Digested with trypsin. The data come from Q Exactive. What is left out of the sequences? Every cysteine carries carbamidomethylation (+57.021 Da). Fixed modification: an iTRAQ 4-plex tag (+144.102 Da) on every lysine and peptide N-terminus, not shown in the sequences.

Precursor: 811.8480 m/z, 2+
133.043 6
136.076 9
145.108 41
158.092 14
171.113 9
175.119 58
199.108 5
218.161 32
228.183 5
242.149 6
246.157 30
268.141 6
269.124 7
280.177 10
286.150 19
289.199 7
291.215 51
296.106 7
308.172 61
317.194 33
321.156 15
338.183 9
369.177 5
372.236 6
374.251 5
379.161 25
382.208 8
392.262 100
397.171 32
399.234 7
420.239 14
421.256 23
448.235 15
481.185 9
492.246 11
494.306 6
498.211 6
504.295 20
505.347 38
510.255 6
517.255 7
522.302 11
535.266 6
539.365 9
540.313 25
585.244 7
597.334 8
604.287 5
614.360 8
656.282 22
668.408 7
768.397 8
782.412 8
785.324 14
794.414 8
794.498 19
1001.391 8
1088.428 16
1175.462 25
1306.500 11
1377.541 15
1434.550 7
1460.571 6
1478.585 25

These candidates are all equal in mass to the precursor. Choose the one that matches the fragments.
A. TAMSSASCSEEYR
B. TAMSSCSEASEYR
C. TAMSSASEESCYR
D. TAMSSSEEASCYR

Best fit: D
Matched fragment ions of the b and y series: 11 for A, 11 for B, 13 for C and 15 for D.

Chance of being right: 0.99
Annotation: 133.043 (C(cam) immonium) | 136.076 (Y immonium) | 145.108 (whole tag) | 158.092 (y1-NH3) | 175.119 (y1) | 218.161 (a1) | 246.157 (b1) | 289.199 (a2) | 317.194 (b2) | 321.156 (y2-NH3) | 338.183 (y2) | 420.239 (a3) | 448.235 (b3) | 481.185 (y3-NH3) | 498.211 (y3) | 517.255 (b4-H2O) | 535.266 (b4) | 585.244 (y4) | 604.287 (b5-H2O) | 656.282 (y5) | 785.324 (y6) | 1001.391 (y8) | 1088.428 (y9) | 1175.462 (y10) | 1306.500 (y11) | 1377.541 (y12)